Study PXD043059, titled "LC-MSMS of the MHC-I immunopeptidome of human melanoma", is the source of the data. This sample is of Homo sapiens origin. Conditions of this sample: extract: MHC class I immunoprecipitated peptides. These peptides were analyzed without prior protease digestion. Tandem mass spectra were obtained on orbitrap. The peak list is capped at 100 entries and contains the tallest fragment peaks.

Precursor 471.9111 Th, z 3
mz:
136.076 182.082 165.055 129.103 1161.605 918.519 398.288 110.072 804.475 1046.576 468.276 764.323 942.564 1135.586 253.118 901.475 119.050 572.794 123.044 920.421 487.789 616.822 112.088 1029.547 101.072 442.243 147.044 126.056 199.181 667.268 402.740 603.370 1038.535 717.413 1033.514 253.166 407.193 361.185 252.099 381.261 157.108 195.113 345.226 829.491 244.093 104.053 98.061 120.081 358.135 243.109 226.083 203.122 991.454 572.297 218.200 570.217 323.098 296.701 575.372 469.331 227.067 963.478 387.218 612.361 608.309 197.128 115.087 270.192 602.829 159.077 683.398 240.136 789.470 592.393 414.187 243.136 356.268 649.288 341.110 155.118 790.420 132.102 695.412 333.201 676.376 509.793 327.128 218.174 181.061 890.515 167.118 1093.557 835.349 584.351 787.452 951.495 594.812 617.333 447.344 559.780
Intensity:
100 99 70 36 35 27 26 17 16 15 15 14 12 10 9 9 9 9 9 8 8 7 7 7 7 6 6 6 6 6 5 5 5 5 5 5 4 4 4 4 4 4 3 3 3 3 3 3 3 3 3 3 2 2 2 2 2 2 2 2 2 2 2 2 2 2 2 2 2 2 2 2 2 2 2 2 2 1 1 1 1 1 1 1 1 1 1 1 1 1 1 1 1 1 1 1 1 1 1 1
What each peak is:
182.08,y1+
253.12,y2+
398.29,b3+
592.39,b5+
296.70,b5++
345.23,b6++
804.48,b7+
402.74,b7++
918.52,b8+
1046.58,b9+
1161.61,b10+
616.82,b11++
381.26,b3-NH3+
575.37,b5-NH3+
787.45,b7-NH3+
1029.55,b9-NH3+
572.30,b10-H2O++
572.79,b10-NH3++
608.31,b11-NH3++
167.12,int. PP-CO
195.11,int. PP
243.11,int. NQ
244.09,int. QD
270.19,int. LR
327.13,int. PDN
358.14,int. DNQ
407.19,int. PPPD
570.22,int. PDNQD
667.27,int. PPDNQD
101.07,imm Q
112.09,imm R-NH3
136.08,imm Y
Leading candidate: KLRPPPDNQDAY (near certain, 99%)
Modifications: none | Molecular formula: C62H96N18O20 | Calculated monoisotopic mass: 1412.7048 Da | Precursor error: +4.7 ppm | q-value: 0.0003 | Precursor neutral mass: 1412.711 Da